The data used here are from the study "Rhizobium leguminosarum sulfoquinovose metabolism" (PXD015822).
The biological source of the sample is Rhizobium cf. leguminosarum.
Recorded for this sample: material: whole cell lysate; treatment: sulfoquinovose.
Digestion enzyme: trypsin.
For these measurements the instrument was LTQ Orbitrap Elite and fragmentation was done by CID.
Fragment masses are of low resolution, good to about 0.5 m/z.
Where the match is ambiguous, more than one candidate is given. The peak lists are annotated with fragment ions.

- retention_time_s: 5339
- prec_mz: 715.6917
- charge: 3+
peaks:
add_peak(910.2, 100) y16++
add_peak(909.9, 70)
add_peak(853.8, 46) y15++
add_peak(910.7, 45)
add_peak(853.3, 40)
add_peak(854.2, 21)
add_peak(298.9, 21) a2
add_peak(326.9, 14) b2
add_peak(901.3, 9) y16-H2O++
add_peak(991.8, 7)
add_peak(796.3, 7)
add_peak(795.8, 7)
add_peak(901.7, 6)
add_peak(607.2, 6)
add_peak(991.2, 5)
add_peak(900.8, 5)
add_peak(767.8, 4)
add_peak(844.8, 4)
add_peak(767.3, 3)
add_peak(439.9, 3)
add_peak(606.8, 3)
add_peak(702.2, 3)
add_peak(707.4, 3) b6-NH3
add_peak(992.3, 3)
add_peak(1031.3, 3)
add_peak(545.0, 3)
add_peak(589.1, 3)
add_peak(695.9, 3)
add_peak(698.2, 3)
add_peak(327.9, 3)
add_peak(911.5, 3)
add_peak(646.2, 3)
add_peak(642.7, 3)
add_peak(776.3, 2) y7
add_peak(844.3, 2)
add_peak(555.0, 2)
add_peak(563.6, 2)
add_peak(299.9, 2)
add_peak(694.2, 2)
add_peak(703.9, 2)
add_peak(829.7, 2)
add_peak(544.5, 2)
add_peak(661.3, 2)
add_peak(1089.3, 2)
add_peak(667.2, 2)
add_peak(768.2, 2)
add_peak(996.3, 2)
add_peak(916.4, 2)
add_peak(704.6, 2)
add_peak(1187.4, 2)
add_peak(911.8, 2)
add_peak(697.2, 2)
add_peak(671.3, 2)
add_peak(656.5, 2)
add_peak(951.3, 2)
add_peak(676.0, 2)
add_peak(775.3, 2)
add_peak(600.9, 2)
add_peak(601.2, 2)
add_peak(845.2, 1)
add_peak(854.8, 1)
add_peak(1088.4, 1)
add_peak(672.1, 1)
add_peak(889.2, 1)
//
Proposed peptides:
#1 YYLNGIFFHTIESNGELK	low
#2 YYLN(deam)GIFFHTIESNGQLK	very low
The fragments do not clearly separate these candidates.
Precursor neutral mass: 2144.053 Da